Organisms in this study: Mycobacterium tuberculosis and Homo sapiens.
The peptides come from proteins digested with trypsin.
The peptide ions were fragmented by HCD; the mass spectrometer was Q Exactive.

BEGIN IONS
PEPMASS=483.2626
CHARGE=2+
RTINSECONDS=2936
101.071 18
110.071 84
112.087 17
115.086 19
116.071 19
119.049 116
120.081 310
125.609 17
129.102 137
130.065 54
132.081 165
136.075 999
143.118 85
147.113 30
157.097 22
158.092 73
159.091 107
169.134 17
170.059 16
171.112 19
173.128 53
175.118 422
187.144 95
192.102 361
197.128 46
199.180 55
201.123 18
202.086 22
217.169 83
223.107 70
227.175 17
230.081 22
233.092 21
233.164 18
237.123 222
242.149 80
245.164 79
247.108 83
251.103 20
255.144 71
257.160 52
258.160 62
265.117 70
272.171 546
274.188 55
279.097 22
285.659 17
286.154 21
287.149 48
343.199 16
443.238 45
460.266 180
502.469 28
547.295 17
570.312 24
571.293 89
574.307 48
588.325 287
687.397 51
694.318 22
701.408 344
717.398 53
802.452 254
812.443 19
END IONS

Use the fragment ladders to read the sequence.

Given a precursor m/z of 483.2626 and a charge of 2+, the neutral mass equals 964.511 Da.

Here is the y series, read from the C-terminus and starting from water plus a proton (19.018):
y1 175.118: +156.100 = R
y3 460.266: +285.148 = tentatively E + R, or V + W, order unknown
y4 588.325: +128.059 = Q
y5 701.408: +113.083 = L/I
y6 802.452: +101.044 = T
Last y ion to whole peptide (MH+): 163.07 = Y

That gives YTLQ<gap 285.148>R; these steps do not settle the rest. Mass does not tell L from I, so L stands for either.

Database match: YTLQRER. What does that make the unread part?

RE weighs 285.144, for the gap of 285.148.
The peptide's calculated mass is 964.509 Da.

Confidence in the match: very high
What each peak is: 136.075 (imm. Y) | 175.118 (y1) | 701.408 (y5) | 588.325 (y4) | 802.452 (y6) | 237.123 (a2) | 460.266 (y3) | 571.293 (y4-NH3) | 247.108 (b2-H2O) | 242.149 (internal-LQ) | 158.092 (y1-NH3) | 265.117 (b2) | 443.238 (y3-NH3) | 570.312 (y4-H2O) | 286.154 (y2-H2O) | 101.071 (imm. Q) | 285.659 (y4-H2O^2+) | 112.087 (imm. R-NH3) | 343.199 (internal-TLQ)